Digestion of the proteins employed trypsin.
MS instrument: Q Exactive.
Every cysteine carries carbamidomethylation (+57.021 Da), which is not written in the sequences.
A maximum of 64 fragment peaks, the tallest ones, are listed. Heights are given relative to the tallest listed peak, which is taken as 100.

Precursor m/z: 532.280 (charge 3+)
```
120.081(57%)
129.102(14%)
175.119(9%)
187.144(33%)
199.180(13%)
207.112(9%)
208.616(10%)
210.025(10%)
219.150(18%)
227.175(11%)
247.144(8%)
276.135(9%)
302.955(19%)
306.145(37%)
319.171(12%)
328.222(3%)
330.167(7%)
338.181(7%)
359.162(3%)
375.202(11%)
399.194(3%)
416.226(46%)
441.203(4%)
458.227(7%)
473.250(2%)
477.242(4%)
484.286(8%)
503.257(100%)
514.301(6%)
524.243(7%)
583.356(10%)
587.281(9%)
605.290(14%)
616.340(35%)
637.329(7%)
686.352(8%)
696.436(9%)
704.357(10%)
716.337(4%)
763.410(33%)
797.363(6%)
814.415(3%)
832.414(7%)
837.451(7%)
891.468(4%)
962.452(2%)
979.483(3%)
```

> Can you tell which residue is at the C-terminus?
R, arginine.

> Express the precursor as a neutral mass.
1593.818 Da, calculated as (m/z − 1.00728) × 3.

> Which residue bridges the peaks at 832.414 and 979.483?
The step is 147.069; phenylalanine (F) has residue mass 147.068 and matches it.

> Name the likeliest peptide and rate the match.
1. VFQTEVQFISPSGR 0.99

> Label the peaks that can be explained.
175.119 → y1
319.171 → y3
416.226 → y4
208.616 → y4^2
503.257 → y5
616.340 → y6
763.410 → y7
891.468 → y8
247.144 → b2
375.202 → b3
605.290 → b5
704.357 → b6
832.414 → b7
979.483 → b8
399.194 → y4-17
587.281 → b5-18
686.352 → b6-18
814.415 → b7-18
962.452 → b8-17
219.150 → a2
276.135 → FQ internal
330.167 → TEV internal
458.227 → QTEV internal
120.081 → Imm-F

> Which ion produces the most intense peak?
m/z: 503.257 | Ion: y5 | Description: the last 5 residues (SPSGR), charge 1+

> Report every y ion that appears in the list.
y1, y3, y4, y5, y6, y7 and y8.

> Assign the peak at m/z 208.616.
m/z: 208.616 | Ion: y4^2 | Description: the last 4 residues (PSGR), charge 2+